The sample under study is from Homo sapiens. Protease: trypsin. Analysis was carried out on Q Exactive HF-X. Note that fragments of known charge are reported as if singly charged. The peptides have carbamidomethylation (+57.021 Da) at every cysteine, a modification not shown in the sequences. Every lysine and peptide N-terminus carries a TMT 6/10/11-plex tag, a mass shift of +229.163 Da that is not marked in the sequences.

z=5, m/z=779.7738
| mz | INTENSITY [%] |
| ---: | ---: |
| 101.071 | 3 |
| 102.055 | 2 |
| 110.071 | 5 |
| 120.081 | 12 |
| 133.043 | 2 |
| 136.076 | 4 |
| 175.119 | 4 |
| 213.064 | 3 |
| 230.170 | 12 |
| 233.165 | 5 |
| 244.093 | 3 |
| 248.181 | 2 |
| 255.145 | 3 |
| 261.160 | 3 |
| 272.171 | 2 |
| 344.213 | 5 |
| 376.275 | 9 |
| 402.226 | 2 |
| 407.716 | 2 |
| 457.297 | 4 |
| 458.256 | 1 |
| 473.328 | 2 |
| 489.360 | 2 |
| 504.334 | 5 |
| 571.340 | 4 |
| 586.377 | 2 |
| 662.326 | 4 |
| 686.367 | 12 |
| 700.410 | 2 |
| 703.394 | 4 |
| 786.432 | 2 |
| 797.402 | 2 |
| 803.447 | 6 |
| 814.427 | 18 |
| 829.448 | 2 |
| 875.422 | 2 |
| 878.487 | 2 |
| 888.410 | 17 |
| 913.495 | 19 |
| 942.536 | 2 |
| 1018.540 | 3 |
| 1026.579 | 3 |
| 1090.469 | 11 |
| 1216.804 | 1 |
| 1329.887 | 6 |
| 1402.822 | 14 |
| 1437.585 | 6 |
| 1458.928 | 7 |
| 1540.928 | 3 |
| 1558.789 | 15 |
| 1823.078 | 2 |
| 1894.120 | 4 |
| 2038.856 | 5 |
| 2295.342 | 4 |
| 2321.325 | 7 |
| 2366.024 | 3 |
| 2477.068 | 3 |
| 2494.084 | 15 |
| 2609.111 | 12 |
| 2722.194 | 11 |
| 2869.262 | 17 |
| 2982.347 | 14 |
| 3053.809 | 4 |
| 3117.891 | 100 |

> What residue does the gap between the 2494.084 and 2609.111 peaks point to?
Gap 115.027: aspartate (D), residue mass 115.027.

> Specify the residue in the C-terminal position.
The residue is arginine (R).

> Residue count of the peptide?
31 residues.

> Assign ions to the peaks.
175.119 -> y1+; 272.171 -> y2+; 888.410 -> y7+; 1090.469 -> y9+; 1437.585 -> y12+; 2038.856 -> y17+; 2366.024 -> y20+; 2494.084 -> y21+; 2609.111 -> y22+; 2722.194 -> y23+; 2869.262 -> y24+; 2982.347 -> y25+; 344.213 -> b1+; 457.297 -> b2+; 571.340 -> b3+; 686.367 -> b4+; 814.427 -> b5+; 913.495 -> b6+; 1026.579 -> b7+; 255.145 -> y2-NH3+; 2477.068 -> y21-NH3+; 797.402 -> b5-NH3+; 786.432 -> a5+; 233.165 -> internal LF-CO; 244.093 -> internal DQ; 261.160 -> internal LF; 101.071 -> Q immonium; 102.055 -> E immonium; 120.081 -> F immonium; 133.043 -> C(cam) immonium; 230.170 -> tag ion

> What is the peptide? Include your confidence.
NLNDQVLFIDQGNRPLFEDMTDSDCRDNAPR
Confidence: confident
Close rivals: -

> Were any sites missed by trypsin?
The peptide has 1, after R26.

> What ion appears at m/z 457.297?
m/z 457.297 is assigned as b2+, that is, the first 2 residues (NL), charge 1+.